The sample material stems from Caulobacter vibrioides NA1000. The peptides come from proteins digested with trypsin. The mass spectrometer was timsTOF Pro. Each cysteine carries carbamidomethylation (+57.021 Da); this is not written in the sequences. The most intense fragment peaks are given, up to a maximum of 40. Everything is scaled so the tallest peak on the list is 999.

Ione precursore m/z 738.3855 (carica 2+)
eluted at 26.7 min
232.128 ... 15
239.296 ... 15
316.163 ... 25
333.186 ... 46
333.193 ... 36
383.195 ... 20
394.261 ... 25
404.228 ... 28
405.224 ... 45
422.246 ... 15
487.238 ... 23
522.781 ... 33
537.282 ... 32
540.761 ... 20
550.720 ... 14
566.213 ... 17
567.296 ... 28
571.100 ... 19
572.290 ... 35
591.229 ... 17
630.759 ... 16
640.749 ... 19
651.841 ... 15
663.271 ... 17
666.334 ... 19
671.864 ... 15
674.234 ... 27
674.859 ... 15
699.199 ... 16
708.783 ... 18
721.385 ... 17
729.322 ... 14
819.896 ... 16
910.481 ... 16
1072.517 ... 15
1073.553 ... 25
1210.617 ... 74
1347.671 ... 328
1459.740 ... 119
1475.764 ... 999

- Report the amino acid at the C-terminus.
  That is lysine (K).

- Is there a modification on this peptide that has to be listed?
  None to report.

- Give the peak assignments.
  333.193 is y2 +WK, 404.228 is y3 +A, 567.296 is y4 +Y, 1210.617 is y11, 1347.671 is y12 +H, 422.246 is b4, 572.290 is b11++, 316.163 is y2-NH3, 405.224 is b4-NH3, 1475.764 is parent

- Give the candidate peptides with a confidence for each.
    KHGVSEGTIYAWK (very high)

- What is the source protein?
  Transposase (CCNA_00548, A0A0H3CAT5), residues 30 to 42.